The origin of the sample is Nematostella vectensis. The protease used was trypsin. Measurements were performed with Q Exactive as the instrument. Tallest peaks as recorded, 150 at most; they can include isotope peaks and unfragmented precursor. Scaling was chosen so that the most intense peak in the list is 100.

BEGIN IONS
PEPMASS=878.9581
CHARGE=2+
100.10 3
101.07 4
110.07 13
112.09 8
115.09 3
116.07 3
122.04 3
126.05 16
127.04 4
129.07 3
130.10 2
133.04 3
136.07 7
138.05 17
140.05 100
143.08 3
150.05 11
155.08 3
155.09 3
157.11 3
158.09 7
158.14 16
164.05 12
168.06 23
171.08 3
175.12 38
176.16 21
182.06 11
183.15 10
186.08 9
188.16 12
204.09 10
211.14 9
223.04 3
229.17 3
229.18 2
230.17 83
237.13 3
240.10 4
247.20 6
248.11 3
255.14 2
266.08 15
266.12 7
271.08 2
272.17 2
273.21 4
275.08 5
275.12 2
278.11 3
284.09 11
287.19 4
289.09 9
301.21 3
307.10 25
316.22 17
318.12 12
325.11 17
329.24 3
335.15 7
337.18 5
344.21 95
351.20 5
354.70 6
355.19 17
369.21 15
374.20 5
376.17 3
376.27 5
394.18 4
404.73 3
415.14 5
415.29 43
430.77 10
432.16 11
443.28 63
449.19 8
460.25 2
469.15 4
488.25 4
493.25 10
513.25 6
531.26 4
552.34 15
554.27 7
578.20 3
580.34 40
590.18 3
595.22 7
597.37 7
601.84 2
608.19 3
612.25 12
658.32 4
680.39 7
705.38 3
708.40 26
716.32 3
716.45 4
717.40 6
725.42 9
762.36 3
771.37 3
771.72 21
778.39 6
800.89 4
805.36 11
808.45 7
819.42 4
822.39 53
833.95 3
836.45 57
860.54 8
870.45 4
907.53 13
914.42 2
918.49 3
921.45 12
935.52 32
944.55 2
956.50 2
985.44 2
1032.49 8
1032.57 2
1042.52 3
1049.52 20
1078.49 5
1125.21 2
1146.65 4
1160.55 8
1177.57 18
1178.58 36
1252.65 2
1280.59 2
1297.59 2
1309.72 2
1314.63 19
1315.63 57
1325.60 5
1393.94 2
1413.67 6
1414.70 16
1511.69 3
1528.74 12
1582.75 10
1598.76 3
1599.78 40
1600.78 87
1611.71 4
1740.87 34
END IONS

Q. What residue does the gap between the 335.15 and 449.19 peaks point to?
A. The separation is 114.04, consistent with asparagine (N) at residue mass 114.04.

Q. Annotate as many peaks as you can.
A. y1 +R (175.12) | y2 +C(cam) (335.15) | y3 +N (449.19) | y4 +Y (612.25) | y6 +PI (822.39) | y7 +V (921.45) | y8 +Q (1049.52) | y9 +Q (1177.57) | y10 +H (1314.63) | b1 +(tmt)-N (344.21) | b2 +V (443.28) | b3 +H (580.34) | b4 +Q (708.40) | b5 +Q (836.45) | b6 +V (935.52) | b7 +P (1032.57) | y1-H2O (157.11) | y1-NH3 (158.09) | y2-NH3 (318.12) | y3-NH3 (432.16) | y4-NH3 (595.22) | y6-NH3 (805.36) | y8-NH3 (1032.49) | y9-NH3 (1160.55) | y10-NH3 (1297.59) | b5-NH3 (819.42) | b6-NH3 (918.49) | a1 (316.22) | a2 (415.29) | a3 (552.34) | a5 (808.45) | a6 (907.53) | precursor-NH3++ (870.45) | int(PIY) (374.20) | int(HQQ) (394.18) | int(PIYN) (488.25) | int(VHQQ) (493.25) | imm Q (101.07) | imm H (110.07) | imm R-NH3 (112.09) | imm C(cam) (133.04) | imm Y (136.07) | tag ion (230.17)

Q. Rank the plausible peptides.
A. (tmt)-NVHQQVPIYNC(cam)R
Conf.: 99%

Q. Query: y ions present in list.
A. y1, y2, y3, y4, y6, y7, y8, y9 and y10.

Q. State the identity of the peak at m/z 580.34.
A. Peak m/z 580.34 -> b3: the first 3 residues (NVH), charge 1+.

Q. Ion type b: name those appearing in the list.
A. b1, b2, b3, b4, b5, b6 and b7.